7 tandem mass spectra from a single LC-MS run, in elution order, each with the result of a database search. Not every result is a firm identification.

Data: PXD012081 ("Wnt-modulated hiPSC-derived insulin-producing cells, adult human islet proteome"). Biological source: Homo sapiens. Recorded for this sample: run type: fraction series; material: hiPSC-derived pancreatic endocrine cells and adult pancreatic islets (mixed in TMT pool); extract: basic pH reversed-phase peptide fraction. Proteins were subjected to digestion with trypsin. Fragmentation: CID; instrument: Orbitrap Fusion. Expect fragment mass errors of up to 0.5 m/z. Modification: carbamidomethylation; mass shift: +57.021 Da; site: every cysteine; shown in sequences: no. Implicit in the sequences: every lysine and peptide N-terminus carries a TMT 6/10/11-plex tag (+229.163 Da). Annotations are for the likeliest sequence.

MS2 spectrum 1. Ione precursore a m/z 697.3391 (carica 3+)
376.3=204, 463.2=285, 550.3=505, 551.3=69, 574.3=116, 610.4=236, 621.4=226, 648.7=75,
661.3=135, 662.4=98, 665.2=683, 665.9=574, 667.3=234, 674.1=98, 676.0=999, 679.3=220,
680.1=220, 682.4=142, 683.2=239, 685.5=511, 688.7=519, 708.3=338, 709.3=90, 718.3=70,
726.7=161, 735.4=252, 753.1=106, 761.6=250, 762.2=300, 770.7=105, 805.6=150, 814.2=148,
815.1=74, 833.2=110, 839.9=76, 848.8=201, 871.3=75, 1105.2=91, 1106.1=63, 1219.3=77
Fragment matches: 376.3 is y1+ +K, 463.2 is y2+ +S, 550.3 is y3+ +S, 621.4 is y4+ +A, 708.3 is y5+ +S, 871.3 is y6+ +Y, 574.3 is b4+, 661.3 is b5+ +S, 718.3 is b6+ +G, 610.4 is b11++, 735.4 is b13++ +YS, 770.7 is b14++ +A, 814.2 is b15++ +S, 848.8 is b16-H2O++, 551.3 is y3+ M+1, 709.3 is y5+ M+1
Peptide call: EGSASGDSGQNYSASSK
Est. probability: 99%
Elemental formula: C79[13C]8H138N22[15N]2O35
Calculated monoisotopic mass: 2088.9966 Da
Share of listed intensity explained: 33%
Cleavages seen: 9 of 16
Measured neutral mass: 2088.995 Da

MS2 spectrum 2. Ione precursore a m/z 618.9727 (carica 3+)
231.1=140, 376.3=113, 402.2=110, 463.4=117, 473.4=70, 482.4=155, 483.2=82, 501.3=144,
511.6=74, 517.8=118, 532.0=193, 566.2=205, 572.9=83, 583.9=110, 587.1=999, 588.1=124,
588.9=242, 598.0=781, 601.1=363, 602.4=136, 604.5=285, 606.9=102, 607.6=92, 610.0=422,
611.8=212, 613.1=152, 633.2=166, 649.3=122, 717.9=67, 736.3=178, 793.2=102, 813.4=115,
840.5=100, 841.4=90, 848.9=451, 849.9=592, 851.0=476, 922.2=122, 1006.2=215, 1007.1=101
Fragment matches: 633.2 is y5+, 793.2 is y6+ +C, 402.2 is b3++ +SKE, 482.4 is b4++ +C, 532.0 is b5++ +V, 611.8 is b6++ +C, 517.8 is y8-H2O++, 473.4 is b4-H2O++, 613.1 is precursor-H2O+++
Peptide call: SKECVCPNCSR
Est. probability: 90%
Elemental formula: C68[13C]8H129N21[15N]2O24S3
Calculated monoisotopic mass: 1853.8952 Da
Share of listed intensity explained: 15%
Cleavages seen: 4 of 10
Measured neutral mass: 1853.896 Da

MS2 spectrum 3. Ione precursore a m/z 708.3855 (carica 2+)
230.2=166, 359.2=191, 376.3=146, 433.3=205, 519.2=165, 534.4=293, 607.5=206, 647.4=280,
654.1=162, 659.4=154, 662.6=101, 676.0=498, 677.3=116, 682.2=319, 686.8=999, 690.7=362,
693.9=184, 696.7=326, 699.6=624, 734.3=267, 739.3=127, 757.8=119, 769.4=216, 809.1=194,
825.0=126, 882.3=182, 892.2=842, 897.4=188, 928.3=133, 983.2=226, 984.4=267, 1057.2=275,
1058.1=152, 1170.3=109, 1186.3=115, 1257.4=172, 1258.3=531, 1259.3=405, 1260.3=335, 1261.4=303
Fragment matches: 376.3 is y1+ +K, 433.3 is y2+ +G, 534.4 is y3+ +T, 647.4 is y4+ +L, 734.3 is y5+ +S, 897.4 is y6+ +Y, 1057.2 is y7+ +C, 519.2 is b2+ +EC, 682.2 is b3+ +Y, 769.4 is b4+ +S, 882.3 is b5+ +L, 983.2 is b6+ +T, 654.1 is a3+, 359.2 is b1+ or y1-NH3+, 699.6 is precursor-H2O++, 1058.1 is y7+ M+1
Peptide call: ECYSLTGK
Est. probability: 99%
Elemental formula: C56[13C]8H104N12[15N]2O19S
Calculated monoisotopic mass: 1414.7532 Da
Share of listed intensity explained: 36%
Cleavages seen: 7 of 7
Measured neutral mass: 1414.756 Da

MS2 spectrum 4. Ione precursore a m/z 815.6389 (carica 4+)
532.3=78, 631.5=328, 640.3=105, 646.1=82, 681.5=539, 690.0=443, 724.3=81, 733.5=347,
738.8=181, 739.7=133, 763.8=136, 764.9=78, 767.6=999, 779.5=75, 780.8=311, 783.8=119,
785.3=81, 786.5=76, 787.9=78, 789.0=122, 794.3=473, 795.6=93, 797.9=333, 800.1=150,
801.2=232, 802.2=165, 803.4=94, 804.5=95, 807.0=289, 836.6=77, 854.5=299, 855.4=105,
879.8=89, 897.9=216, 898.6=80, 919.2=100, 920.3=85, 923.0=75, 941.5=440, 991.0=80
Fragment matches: 532.3 is y2+ +KR, 681.5 is y11++, 738.8 is y12++ +D, 767.6 is y13++ +G, 854.5 is y15++ +SS, 897.9 is y16++ +S, 941.5 is y17++ +S, 991.0 is y18++ +V, 733.5 is b5+ or b12++
Peptide call: SEEASWSESGVSSSSGDGPFAGGEVDKR
Est. probability: 90%
Elemental formula: C131[13C]8H213N35[15N]2O53
Calculated monoisotopic mass: 3258.5319 Da
Share of listed intensity explained: 40%
Cleavages seen: 8 of 27
Measured neutral mass: 3258.526 Da

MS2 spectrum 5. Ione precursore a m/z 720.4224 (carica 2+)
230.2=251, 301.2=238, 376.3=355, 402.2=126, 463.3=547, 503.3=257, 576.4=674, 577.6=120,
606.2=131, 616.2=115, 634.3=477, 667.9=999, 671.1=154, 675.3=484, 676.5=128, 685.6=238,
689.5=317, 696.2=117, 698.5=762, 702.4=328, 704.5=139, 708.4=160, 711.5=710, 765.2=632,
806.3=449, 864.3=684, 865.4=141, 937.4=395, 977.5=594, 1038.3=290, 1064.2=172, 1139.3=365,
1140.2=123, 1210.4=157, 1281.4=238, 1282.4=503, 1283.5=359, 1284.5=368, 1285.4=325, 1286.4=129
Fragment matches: 376.3 is y1+ +K, 463.3 is y2+ +S, 576.4 is y3+ +L, 675.3 is y4+ +V, 806.3 is y5+ +M, 937.4 is y6+ +M, 1038.3 is y7+ +T, 1139.3 is y8+ +T, 301.2 is b1+ +A, 402.2 is b2+ +T, 503.3 is b3+ +T, 634.3 is b4+ +M, 765.2 is b5+ +M, 864.3 is b6+ +V, 977.5 is b7+ +L, 616.2 is b4-H2O+, 606.2 is a4+, 711.5 is precursor-H2O++, 577.6 is y3+ M+1, 865.4 is b6+ M+1, 1140.2 is y8+ M+1
Peptide call: ATTMMVLSK
Est. probability: 99%
Elemental formula: C57[13C]8H116N12[15N]2O17S2
Calculated monoisotopic mass: 1438.8293 Da
Share of listed intensity explained: 57%
Cleavages seen: 8 of 8
Measured neutral mass: 1438.830 Da

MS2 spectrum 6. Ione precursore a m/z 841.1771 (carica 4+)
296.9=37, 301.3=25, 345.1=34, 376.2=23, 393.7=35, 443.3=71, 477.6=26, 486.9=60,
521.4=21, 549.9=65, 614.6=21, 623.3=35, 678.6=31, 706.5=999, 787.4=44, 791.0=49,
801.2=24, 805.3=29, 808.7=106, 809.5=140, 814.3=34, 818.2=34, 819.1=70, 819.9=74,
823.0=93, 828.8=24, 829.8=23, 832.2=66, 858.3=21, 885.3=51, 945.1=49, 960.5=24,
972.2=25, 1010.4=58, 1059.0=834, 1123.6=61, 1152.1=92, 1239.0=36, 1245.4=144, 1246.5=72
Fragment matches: 1010.4 is y18++, 1059.0 is y19++ +P, 706.5 is y19+++, 1123.6 is y20++ +E, 1152.1 is y21++ +G, 301.3 is b1+ +A, 1245.4 is b11+, 1246.5 is b11+ M+1
Peptide call: APPPPPVSSGEPPTLGENPDGLSQEQLEHR
Est. probability: 60%
Measured neutral mass: 3360.679 Da

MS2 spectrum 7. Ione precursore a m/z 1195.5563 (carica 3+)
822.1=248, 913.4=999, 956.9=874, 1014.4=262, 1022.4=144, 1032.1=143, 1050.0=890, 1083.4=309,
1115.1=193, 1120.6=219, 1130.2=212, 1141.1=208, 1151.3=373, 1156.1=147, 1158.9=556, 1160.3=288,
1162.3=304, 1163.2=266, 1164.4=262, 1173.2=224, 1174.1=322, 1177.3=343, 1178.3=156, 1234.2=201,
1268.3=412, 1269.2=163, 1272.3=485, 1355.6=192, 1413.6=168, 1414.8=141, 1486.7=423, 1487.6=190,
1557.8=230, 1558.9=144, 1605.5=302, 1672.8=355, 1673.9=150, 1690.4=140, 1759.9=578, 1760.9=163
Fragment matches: 1413.6 is y10+, 913.4 is y14++, 956.9 is y15++ +S, 1014.4 is y16++ +D, 1050.0 is y17++ +A, 1158.9 is y19++ +SM, 1083.4 is b8+, 1355.6 is b11+ +NAS, 1486.7 is b12+ +M, 1557.8 is b13+ +A, 1672.8 is b14+ +D, 1759.9 is b15+ +S, 1022.4 is b18++ +PGE, 1130.2 is b20++ +ES, 1268.3 is b22++ +FE, 1605.5 is b28++, 1414.8 is y10+ M+1, 1487.6 is b12+ M+1, 1558.9 is b13+ M+1, 1673.9 is b14+ M+1, 1760.9 is b15+ M+1
Peptide call: SLSQTSSYNASMADSPGEESFEDLTEESK
Est. probability: 90%
Elemental formula: C144[13C]8H236N34[15N]2O61S
Calculated monoisotopic mass: 3583.6401 Da
Share of listed intensity explained: 62%
Cleavages seen: 12 of 28
Measured neutral mass: 3583.647 Da